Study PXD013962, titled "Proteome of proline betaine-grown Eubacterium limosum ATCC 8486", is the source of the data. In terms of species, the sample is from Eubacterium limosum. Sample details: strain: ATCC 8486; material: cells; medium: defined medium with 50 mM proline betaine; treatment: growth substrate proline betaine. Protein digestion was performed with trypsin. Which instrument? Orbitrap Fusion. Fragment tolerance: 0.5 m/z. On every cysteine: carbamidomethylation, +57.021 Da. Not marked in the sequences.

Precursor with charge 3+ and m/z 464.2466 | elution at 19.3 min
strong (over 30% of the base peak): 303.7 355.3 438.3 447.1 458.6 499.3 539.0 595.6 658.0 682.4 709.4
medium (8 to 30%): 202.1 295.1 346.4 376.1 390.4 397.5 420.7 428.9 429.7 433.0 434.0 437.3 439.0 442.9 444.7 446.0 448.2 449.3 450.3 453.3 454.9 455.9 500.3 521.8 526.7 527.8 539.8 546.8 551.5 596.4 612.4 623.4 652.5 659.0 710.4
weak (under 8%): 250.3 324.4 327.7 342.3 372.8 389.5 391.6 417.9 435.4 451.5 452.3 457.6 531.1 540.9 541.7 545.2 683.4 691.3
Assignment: SNIHVMPLSQHK
Confidence: near certain
Elemental formula: C60H99N19O17S
Theoretical neutral mass: 1389.7187 Da
Share of listed intensity explained: 45%
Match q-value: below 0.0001
Stretches of unproven order: H4-V5, S9-K12
Interpreted peaks:
m/z 499.3: y4
m/z 250.3: y4(2+)
m/z 612.4: y5
m/z 709.4: y6
m/z 355.3: y6(2+)
m/z 420.7: y7(2+)
m/z 539.0: y9(2+)
m/z 595.6: y10(2+)
m/z 652.5: y11(2+)
m/z 202.1: b2
m/z 682.4: b6
m/z 390.4: b7(2+)
m/z 447.1: b8(2+)
m/z 458.6: precursor-18(3+)
m/z 500.3: y4 iso1
m/z 683.4: b6 iso1
m/z 710.4: y6 iso1